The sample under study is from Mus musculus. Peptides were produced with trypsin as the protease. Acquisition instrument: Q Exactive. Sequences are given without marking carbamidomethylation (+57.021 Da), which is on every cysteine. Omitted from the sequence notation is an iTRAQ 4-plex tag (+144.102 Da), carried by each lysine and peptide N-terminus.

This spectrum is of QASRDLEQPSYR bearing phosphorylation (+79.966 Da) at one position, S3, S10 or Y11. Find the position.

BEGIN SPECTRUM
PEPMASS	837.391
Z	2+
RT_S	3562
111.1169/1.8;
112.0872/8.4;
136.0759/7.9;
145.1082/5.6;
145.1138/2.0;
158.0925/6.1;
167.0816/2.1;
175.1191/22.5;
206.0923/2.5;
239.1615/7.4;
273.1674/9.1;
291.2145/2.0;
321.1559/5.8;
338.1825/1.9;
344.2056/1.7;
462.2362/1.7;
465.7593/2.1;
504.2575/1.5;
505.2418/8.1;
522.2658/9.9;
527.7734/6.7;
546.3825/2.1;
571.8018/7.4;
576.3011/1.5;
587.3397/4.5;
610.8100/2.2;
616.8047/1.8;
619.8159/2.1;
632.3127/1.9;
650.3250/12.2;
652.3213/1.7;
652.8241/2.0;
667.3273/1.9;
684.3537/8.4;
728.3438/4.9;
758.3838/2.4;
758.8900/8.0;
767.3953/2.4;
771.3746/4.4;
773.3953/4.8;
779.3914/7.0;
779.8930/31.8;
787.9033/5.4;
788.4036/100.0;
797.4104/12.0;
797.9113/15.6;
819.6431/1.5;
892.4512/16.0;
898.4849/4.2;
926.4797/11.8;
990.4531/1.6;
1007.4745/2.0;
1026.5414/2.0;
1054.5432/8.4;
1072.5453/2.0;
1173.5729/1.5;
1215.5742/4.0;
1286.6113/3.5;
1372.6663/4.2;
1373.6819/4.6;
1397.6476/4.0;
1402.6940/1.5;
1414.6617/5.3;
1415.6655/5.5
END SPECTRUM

When tested against y4 at 522.2658, y5 at 650.3250 and y7 at 892.4512, the placement at S3 holds and the placement at S10 does not. ion(s): y4 at 522.2658, y5 at 650.3250 and y7 at 892.4512 | fits: S3 | does not fit: Y11. Answer: S3 (QAS[Phospho]RDLEQPSYR).

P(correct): 99%
Peak identities: 175.12 (y1), 338.18 (y2), 522.27 (y4), 650.33 (y5), 892.45 (y7), 1007.47 (y8), 273.17 (b1), 344.21 (b2), 158.09 (y1-NH3), 321.16 (y2-NH3), 504.26 (y4-H2O), 505.24 (y4-NH3), 632.31 (y5-H2O), 990.45 (y8-NH3), 616.80 (y10-H3PO4++), 652.32 (y11-H3PO4++), 684.35 (b5-H3PO4), 926.48 (b7-H3PO4), 1054.54 (b8-H3PO4), 527.77 (b8-H3PO4++), 576.30 (b9-H3PO4++), 619.82 (b10-H3PO4++), 788.40 (precursor-H3PO4++), 112.09 (imm(R-NH3)), 136.08 (imm(Y)), 145.11 (whole tag), 652.82 (y11-H3PO4++ M+1)